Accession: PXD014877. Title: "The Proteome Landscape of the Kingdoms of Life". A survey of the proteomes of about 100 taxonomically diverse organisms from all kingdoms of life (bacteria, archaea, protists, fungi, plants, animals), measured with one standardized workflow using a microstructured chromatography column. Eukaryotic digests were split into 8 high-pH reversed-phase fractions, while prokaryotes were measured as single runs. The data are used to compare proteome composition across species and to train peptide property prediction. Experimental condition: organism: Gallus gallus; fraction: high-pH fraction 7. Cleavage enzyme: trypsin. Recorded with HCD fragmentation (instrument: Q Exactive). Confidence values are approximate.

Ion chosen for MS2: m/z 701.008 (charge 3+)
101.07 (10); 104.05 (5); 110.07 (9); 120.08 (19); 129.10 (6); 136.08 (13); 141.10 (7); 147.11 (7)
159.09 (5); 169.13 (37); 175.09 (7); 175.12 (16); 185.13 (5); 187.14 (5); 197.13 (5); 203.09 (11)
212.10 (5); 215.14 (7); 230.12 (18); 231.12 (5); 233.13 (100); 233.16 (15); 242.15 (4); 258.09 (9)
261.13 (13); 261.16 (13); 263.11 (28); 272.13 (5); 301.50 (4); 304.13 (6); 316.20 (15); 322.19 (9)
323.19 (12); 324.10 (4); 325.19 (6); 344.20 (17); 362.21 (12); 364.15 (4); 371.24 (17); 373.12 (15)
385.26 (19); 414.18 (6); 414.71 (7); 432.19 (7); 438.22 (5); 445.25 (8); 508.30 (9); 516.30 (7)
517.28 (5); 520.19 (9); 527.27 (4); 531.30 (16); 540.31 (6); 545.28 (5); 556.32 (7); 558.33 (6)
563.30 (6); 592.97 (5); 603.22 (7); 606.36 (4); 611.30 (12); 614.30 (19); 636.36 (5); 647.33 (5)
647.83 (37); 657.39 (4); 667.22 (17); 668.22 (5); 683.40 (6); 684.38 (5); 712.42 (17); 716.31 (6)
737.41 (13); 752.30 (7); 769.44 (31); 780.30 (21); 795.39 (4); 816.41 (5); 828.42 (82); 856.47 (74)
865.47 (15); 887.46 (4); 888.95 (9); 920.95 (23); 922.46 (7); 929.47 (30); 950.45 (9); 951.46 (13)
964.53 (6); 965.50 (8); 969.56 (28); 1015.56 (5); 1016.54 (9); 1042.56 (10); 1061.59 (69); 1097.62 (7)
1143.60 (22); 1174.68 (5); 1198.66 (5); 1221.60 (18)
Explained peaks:
y1 175.12
y3 371.24
y4 508.30
y5 636.36
y6 737.41
y7 865.47
y8 964.53
y9 1061.59
y9(2+) 531.30
y10 1174.68
y15(2+) 920.95
y15(3+) 614.30
b2 261.13
b6 780.30
y15-CH4SO(2+) 888.95
b2-CH4SO 197.13
b6-CH4SO 716.31
a2 233.13
PVQ internal 325.19
PC[Carbamidomethyl]D internal 373.12
PC[Carbamidomethyl]DF internal 520.19
PC[Carbamidomethyl]DFM[Oxidation] internal 667.22
immonium Q 101.07
immonium M 104.05
immonium H 110.07
immonium F 120.08
What it could be: {"M[Oxidation]IPC[Carbamidomethyl]DFM[Oxidation]IPVQTQHPVR": "almost certain, 99%"}
Calculated monoisotopic mass: 2099.9955 Da; Bond coverage: 11 of 16; Observed mass: 2100.002 Da
Apparently also in the isolation window: MATQLSGPVMPIR, 2+, precursor 700.88. Ions: b2 203.09, b3 304.13, y3 385.26, y4 516.30, b5 545.28, y6 712.42, y7 769.44, y8 856.47, y9 969.56, y10 1097.62, y11 1198.66